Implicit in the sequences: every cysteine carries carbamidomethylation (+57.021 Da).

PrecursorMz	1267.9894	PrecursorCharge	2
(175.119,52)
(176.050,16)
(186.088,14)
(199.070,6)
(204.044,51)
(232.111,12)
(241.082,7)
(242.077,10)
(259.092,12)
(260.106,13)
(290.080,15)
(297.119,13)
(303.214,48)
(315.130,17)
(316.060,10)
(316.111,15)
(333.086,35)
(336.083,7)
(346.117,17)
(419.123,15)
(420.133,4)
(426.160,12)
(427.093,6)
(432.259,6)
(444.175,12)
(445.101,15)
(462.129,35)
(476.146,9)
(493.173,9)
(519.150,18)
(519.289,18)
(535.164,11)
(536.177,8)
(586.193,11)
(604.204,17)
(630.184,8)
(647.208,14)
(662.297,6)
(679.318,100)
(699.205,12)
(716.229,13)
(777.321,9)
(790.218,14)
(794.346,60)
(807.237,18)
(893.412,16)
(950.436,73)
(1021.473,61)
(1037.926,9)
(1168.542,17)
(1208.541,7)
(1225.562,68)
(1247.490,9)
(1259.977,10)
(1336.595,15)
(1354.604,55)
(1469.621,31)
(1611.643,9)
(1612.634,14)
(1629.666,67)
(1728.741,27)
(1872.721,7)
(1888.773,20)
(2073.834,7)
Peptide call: [+43.0058]-CEEGQCVCDEGFAGVDCSEKR (confidence 0.99)
Modifications: carbamylation on the N-terminus | Calculated monoisotopic mass: 2533.9567 Da | Mass error: +3.0 ppm | Explained intensity: 84% | Bonds covered: 20 of 20 | Protein match: Tenascin (TNC, P24821) | Protein positions: 356-376
Marked peaks: 175.119 (y1), 303.214 (y2), 432.259 (y3), 519.289 (y4), 679.318 (y5), 794.346 (y6), 893.412 (y7), 950.436 (y8), 1021.473 (y9), 1168.542 (y10), 1225.562 (y11), 1354.604 (y12), 1469.621 (y13), 1629.666 (y14), 1728.741 (y15), 1888.773 (y16), 2073.834 (y18), 204.044 (b1), 333.086 (b2), 462.129 (b3), 519.150 (b4), 647.208 (b5), 807.237 (b6), 662.297 (y5-NH3), 777.321 (y6-NH3), 1208.541 (y11-NH3), 1336.595 (y12-H2O), 1611.643 (y14-H2O), 1612.634 (y14-NH3), 630.184 (b5-NH3), 790.218 (b6-NH3), 176.050 (a1), 186.088 (GQ internal), 232.111 (CV-CO internal), 241.082 (EE-H2O internal), 259.092 (EE internal), 260.106 (CV internal), 297.119 (EGQ-H2O internal), 315.130 (EGQ internal), 316.111 (EEG internal), 346.117 (GQC internal), 444.175 (EEGQ internal), 535.164 (CVCD internal)

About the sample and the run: The biological source of the sample is Homo sapiens. Recorded for this sample: material: lung tissue; clinical group: lung squamous cell carcinoma tumor; method: label-free LC-MS/MS, Q Exactive, basic reversed-phase fractionation; fraction: bRPLC fraction 09. The peptides result from digestion with trypsin. How were the ions fragmented? By HCD.